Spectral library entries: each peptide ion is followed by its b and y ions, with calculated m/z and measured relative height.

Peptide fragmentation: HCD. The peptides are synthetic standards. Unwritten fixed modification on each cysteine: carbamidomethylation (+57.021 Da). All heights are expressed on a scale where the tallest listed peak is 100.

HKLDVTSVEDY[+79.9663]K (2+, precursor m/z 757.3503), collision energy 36
> 390.142 100 [y2]
> 266.161 47 [b2]
> 505.169 44 [y3]
> 1248.540 38 [y10]
> 921.360 30 [y7]
> 634.212 23 [y4]
> 820.312 22 [y6]
> 147.113 21 [y1]
> 1020.429 19 [y8]
> 1135.455 19 [y9]
> 494.272 17 [b4]
> 733.280 16 [y5]
> 379.245 12 [b3]
> 593.341 7 [b5]
> 694.388 6 [b6]
> 781.420 6 [b7]
> 1124.558 4 [b10]
> 1376.635 4 [y11]

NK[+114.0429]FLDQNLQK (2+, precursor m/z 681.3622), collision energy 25
> 1005.536 100 [y8]
> 357.188 52 [b2]
> 858.468 41 [y7]
> 624.341 37 [y9^2+]
> 745.384 32 [y6]
> 504.257 21 [b3]
> 630.357 15 [y5]
> 275.171 12 [y2]
> 617.341 11 [b4]
> 147.113 10 [y1]
> 1087.553 9 [b8]
> 1215.612 9 [b9]
> 502.298 8 [y4]
> 732.367 7 [b5]
> 860.426 5 [b6]
> 388.255 4 [y3]
> 974.469 4 [b7]

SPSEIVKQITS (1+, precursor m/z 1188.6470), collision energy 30
> 869.473 100 [b8]
> 514.251 99 [b5]
> 982.557 99 [b9]
> 613.319 75 [b6]
> 401.167 61 [b4]
> 576.335 55 [y5]
> 741.414 29 [b7]
> 675.404 25 [y6]
> 1083.604 25 [b10]
> 1101.615 10 [y10]
> 448.240 7 [y4]
> 185.092 6 [b2]

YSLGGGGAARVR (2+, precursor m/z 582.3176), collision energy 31
> 457.270 100 [y10^2+]
> 500.786 77 [y11^2+]
> 175.119 69 [y1]
> 800.449 60 [y9]
> 251.103 55 [b2]
> 400.728 26 [y9^2+]
> 989.516 24 [b11]
> 743.427 21 [y8]
> 913.533 16 [y10]
> 890.448 12 [b10]
> 274.187 11 [y2]
> 686.406 11 [y7]
> 1000.565 8 [y11]
> 421.208 6 [b4]
> 629.384 6 [y6]
> 343.706 5 [y7^2+]
> 430.288 4 [y3]
> 364.187 3 [b3]
> 572.363 3 [y5]
> 315.196 2 [y6^2+]

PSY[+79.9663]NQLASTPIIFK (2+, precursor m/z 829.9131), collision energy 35
> 294.181 100 [y2]
> 617.402 79 [y5]
> 670.223 65 [b5]
> 876.519 50 [y8]
> 147.113 49 [y1]
> 407.265 48 [y3]
> 542.165 46 [b4]
> 428.122 37 [b3]
> 783.307 30 [b6]
> 805.482 28 [y7]
> 854.344 26 [b7]
> 989.603 26 [y9]
> 185.092 25 [b2]
> 718.450 14 [y6]
> 1042.424 7 [b9]
> 1252.561 4 [b11]
> 1117.662 3 [y10]
> 1231.704 2 [y11]

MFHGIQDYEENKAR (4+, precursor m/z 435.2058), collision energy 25
> 512.738 100 [y8^2+]
> 536.258 72 [y13^3+]
> 455.225 52 [y7^2+]
> 661.820 36 [y11^2+]
> 576.768 32 [y9^2+]
> 487.236 19 [y12^3+]
> 617.337 18 [y5]
> 373.693 16 [y6^2+]
> 244.651 14 [y4^2+]
> 473.197 14 [b4]
> 488.294 14 [y4]
> 586.281 14 [b5]
> 746.379 14 [y6]
> 246.156 13 [y2]
> 175.119 9 [y1]
> 309.172 7 [y5^2+]
> 374.251 6 [y3]
> 415.187 5 [b7^2+]
> 829.366 5 [b7]
> 342.161 4 [y8^3+]
> 357.673 4 [b6^2+]
> 293.644 3 [b5^2+]
> 303.819 3 [y7^3+]
> 384.848 3 [y9^3+]
> 416.175 3 [b3]
> 633.310 3 [y10^2+]
> 714.339 3 [b6]
> 730.350 3 [y12^2+]
> 909.442 3 [y7]
> 992.429 2 [b8]
> 237.102 1 [b4^2+]
> 561.240 1 [b9^2+]

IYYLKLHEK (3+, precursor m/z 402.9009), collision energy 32
> 654.393 100 [y5]
> 767.477 94 [y6]
> 413.214 91 [y3]
> 526.298 84 [y4]
> 465.774 47 [y7^2+]
> 277.155 29 [b2]
> 466.274 29 [b7^2+]
> 147.113 28 [y1]
> 276.155 27 [y2]
> 384.242 27 [y6^2+]
> 547.306 27 [y8^2+]
> 930.541 22 [y7]
> 931.540 12 [b7]
> 327.700 11 [y5^2+]
> 440.218 8 [b3]
> 681.397 8 [b5]
> 553.302 3 [b4]
> 207.111 2 [y3^2+]

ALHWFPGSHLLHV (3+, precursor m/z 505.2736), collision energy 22
> 322.187 100 [b3]
> 596.817 95 [y10^2+]
> 430.243 80 [y8^2+]
> 503.777 65 [y9^2+]
> 665.346 65 [y11^2+]
> 698.867 60 [b12^2+]
> 859.478 35 [y8]
> 118.086 30 [y1]
> 517.254 30 [b9^2+]
> 481.313 25 [y4]
> 508.267 25 [b4]
> 573.796 25 [b10^2+]
> 630.338 25 [b11^2+]
> 309.690 20 [y5^2+]
> 655.335 20 [b5]
> 185.128 15 [b2]
> 255.145 15 [y2]
> 368.229 15 [y3]
> 353.206 10 [y6^2+]
> 405.208 10 [b7^2+]
> 618.372 10 [y5]
> 762.426 10 [y7]
> 448.724 5 [b8^2+]
> 705.404 5 [y6]
> 896.441 5 [b8]

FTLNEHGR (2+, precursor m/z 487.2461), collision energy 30
> 725.369 100 [y6]
> 612.285 84 [y5]
> 413.712 37 [y7^2+]
> 363.188 35 [y6^2+]
> 369.199 32 [y3]
> 826.417 32 [y7]
> 249.123 29 [b2]
> 498.242 28 [y4]
> 232.140 15 [y2]
> 306.646 14 [y5^2+]
> 175.119 8 [y1]

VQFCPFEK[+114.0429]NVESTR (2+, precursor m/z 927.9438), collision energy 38
> 1320.654 100 [y10]
> 228.134 75 [b2]
> 705.353 26 [y6]
> 947.490 25 [y7]
> 1076.533 22 [y8]
> 363.199 20 [y3]
> 1627.753 19 [y12]
> 175.119 17 [y1]
> 492.241 17 [y4]
> 1223.601 16 [y9]
> 375.203 13 [b3]
> 660.831 12 [y10^2+]
> 591.310 10 [y5]
> 1480.685 9 [y11]

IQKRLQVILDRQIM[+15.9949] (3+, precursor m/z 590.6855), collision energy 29
> 764.953 100 [y12^2+]
> 791.408 77 [y6]
> 433.782 53 [b7^2+]
> 828.983 50 [y13^2+]
> 490.324 47 [b8^2+]
> 678.324 40 [y5]
> 242.150 32 [b2]
> 166.053 29 [y1]
> 904.492 27 [y7]
> 803.002 26 [b13^2+]
> 526.346 17 [b4]
> 746.460 15 [b12^2+]
> 866.557 15 [b7]
> 546.866 12 [b9^2+]
> 563.297 12 [y4]
> 700.906 11 [y11^2+]
> 384.248 10 [b6^2+]
> 767.489 9 [b6]
> 682.430 8 [b11^2+]
> 1003.560 7 [y8]
> 279.137 6 [y2]
> 396.208 6 [y6^2+]
> 604.380 6 [b10^2+]
> 452.750 5 [y7^2+]
> 979.641 5 [b8]
> 639.430 3 [b5]
> 320.219 2 [b5^2+]
> 263.677 1 [b4^2+]
> 407.196 1 [y3]

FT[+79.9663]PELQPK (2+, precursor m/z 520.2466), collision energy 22
> 711.404 100 [y6]
> 329.090 60 [b2]
> 356.205 24 [y6^2+]
> 244.166 11 [y2]
> 485.308 4 [y4]
> 372.224 3 [y3]
> 614.351 3 [y5]
> 892.418 3 [y7]
> 446.712 2 [y7^2+]
> 555.185 1 [b4]
> 796.328 1 [b6]